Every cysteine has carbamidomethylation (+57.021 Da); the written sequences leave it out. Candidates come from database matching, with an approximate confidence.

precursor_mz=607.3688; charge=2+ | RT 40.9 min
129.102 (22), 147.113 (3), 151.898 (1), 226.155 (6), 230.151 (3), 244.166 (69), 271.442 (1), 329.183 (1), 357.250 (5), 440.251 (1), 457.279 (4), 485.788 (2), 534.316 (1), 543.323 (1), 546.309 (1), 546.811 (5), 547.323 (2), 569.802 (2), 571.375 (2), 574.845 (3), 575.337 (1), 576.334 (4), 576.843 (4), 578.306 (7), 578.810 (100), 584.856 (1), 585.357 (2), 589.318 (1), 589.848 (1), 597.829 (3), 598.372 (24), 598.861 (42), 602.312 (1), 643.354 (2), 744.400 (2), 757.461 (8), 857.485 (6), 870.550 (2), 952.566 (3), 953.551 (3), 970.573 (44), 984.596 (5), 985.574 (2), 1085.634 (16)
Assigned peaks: 147.113 -> y1+ | 244.166 -> y2+ | 357.250 -> y3+ | 571.375 -> y5+ | 757.461 -> y6+ | 870.550 -> y7+ | 984.596 -> y8+ | 1085.634 -> y9+ | 543.323 -> y9++ | 230.151 -> b2+ | 457.279 -> b4+ | 643.354 -> b5+ | 744.400 -> b6+ | 857.485 -> b7+ | 970.573 -> b8+ | 485.788 -> b8++ | 534.316 -> b9++ | 129.102 -> y1-H2O+ | 226.155 -> y2-H2O+ | 440.251 -> b4-NH3+ | 952.566 -> b8-H2O+ | 953.551 -> b8-NH3+ | 598.372 -> precursor-H2O++ | 598.861 -> precursor-NH3++ | 329.183 -> internal TNI
Best match: KTNIWTIIPK
Probability correct: 99%
Mods: none; Chemical formula: C58H96N14O14; Monoisotopic mass: 1212.7230 Da; Precursor mass error: +0.0 ppm; Matched intensity: 66%; Bonds covered: 9 of 9; Order not fixed by the main ion series: none

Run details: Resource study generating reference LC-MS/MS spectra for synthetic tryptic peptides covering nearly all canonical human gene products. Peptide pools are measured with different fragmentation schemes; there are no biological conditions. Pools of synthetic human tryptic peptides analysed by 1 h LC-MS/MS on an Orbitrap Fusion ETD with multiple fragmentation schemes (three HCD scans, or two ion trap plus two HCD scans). Experimental condition: run type: standard. The experiment used HCD for fragmentation. Sample: chemically synthesised peptides.